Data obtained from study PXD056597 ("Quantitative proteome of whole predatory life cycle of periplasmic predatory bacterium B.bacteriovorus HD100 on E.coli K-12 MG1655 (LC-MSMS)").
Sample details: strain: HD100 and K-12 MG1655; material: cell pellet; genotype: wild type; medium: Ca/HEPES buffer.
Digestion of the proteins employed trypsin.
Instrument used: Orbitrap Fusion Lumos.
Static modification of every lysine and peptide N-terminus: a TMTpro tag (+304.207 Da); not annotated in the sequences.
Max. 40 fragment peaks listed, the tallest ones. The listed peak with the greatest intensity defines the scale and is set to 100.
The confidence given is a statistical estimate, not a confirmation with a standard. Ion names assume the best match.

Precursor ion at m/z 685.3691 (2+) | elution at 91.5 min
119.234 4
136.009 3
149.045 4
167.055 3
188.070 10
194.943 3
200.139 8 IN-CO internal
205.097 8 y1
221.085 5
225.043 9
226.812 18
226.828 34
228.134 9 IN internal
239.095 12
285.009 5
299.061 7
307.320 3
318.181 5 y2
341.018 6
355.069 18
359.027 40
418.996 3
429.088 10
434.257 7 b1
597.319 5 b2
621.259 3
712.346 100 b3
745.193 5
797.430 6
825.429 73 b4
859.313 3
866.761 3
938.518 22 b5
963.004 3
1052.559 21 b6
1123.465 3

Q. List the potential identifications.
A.
* EYDIINIW [99%]